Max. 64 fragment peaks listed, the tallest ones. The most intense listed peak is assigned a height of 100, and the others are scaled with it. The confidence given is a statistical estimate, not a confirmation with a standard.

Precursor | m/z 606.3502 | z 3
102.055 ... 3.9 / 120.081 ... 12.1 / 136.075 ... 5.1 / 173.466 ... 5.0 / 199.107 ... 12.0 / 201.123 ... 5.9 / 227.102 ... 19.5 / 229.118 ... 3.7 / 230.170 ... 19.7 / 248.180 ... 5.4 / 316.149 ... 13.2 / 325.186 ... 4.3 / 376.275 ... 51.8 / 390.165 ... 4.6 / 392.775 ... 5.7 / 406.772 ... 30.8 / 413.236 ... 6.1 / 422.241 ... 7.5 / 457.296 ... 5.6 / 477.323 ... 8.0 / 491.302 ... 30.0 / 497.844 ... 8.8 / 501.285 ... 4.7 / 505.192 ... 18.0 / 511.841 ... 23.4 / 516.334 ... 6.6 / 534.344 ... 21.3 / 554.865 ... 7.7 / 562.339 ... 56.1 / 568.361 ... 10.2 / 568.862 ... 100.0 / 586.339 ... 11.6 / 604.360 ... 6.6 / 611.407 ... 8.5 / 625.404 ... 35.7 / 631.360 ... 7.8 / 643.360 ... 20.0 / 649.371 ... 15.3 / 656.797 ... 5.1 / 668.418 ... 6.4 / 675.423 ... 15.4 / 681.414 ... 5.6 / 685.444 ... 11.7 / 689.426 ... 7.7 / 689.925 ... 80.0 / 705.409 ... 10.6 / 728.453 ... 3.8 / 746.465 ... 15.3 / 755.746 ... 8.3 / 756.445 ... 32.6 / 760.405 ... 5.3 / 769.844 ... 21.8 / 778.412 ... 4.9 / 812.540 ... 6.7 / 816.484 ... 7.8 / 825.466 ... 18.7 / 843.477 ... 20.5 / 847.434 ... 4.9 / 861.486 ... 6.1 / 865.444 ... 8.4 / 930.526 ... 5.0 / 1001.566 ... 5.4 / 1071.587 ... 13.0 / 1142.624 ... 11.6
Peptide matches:
1. [TMT6plex]-QVEGLSLDALADK[TMT6plex] - confident, 99%
Molecular formula: C74[13C]8H139N17[15N]2O26
Monoisotopic mass: 1816.0348 Da
Precursor mass error: -3.3 ppm
Explained intensity: 38%
Cleavages seen: 11 of 12
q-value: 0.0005
Organism: Chaetomium thermophilum
Ion assignments:
* 562.339 = y3
* 376.275 = y1
* 756.445 = b5
* 491.302 = y2
* 843.477 = b6
* 643.360 = b4
* 230.170 = tag ion
* 825.466 = b6-H2O
* 675.423 = y4
* 746.465 = y5
* 316.149 = internal-SLD
* 1071.587 = b8
* 1142.624 = b9
* 586.339 = b3
* 422.241 = y6-H2O^2
* 861.486 = y6
* 413.236 = internal-LDAL
* 457.296 = b2
* 102.055 = immonium E
* 728.453 = y5-H2O

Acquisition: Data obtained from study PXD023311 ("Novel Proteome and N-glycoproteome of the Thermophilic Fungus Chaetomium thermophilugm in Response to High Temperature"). In terms of species, the sample is from Thermochaetoides thermophila. Recorded for this sample: strain: CGMCC 3.17990; material: mycelium; medium: CCM medium; time: 3 days growth; temperature: 30, 50 and 55 °C mixed in one TMT set; fraction: 16. Proteolytic enzyme: trypsin. How were the spectra acquired? On Q Exactive Plus, using HCD.